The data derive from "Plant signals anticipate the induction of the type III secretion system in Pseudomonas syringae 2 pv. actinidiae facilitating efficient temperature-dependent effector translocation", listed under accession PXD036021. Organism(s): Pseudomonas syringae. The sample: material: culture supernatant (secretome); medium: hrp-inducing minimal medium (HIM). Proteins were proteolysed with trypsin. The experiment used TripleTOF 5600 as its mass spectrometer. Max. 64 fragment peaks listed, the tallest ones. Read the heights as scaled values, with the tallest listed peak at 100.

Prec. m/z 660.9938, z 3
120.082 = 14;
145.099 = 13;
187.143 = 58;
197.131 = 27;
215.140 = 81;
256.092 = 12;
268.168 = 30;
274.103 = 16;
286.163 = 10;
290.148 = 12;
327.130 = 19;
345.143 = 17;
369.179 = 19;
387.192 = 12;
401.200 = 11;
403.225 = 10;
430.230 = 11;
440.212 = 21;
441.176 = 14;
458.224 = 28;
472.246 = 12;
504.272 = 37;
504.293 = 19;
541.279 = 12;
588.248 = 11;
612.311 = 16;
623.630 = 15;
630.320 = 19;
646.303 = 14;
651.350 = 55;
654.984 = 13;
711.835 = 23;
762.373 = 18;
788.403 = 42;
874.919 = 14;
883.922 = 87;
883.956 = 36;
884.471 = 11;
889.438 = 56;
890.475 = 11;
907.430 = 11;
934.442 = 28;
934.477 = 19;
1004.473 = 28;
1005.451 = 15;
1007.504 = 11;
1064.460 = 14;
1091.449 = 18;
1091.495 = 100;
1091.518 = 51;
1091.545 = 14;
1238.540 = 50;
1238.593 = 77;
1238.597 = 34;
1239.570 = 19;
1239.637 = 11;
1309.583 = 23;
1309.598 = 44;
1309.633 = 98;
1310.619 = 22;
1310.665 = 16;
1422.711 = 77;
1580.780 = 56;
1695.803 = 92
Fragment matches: 290.148 [y2 +DR]; 403.225 [y3 +L]; 504.272 [y4 +T]; 651.350 [y5 +F]; 788.403 [y6 +H]; 889.438 [y7 +T]; 1004.473 [y8 +D]; 1091.518 [y9 +S]; 1238.593 [y10 +F]; 1309.633 [y11 +A]; 1422.711 [y12 +L]; 762.373 [y13²⁺ +T]; 1580.780 [y14 +G]; 1695.803 [y15 +D]; 883.922 [y16²⁺ +A]; 934.442 [y17²⁺ +T]; 215.140 [b2 +IT]; 401.200 [b4 +AD]; 458.224 [b5 +G]; 890.475 [b9]; 646.303 [y11-H2O²⁺]; 874.919 [y16-H2O²⁺]; 197.131 [b2-H2O]; 268.168 [b3-H2O]; 440.212 [b5-H2O]; 187.143 [a2]; 430.230 [a5]; 654.984 [precursor-H2O³⁺]; 256.092 [internal DGT-H2O]; 274.103 [internal DGT]; 345.143 [internal TADG]; 441.176 [internal SDTH]; 120.082 [imm. F]
Likeliest peptide: ITADGTLAFSDTHFTLDR (confident, 99%)
Modified residues: none | Chemical formula: C87H133N23O30 | Calculated mass: 1979.9589 Da | Error: +0.4 ppm | Intensity explained: 65% | Bonds covered: 16 of 17 | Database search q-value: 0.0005 | Protein match: VirK protein (GIV53_24585, A0A9Q4FJX8) | Residues: 71-88 | Precursor neutral mass: 1979.960 Da | Residues the ladder does not order: D17-R18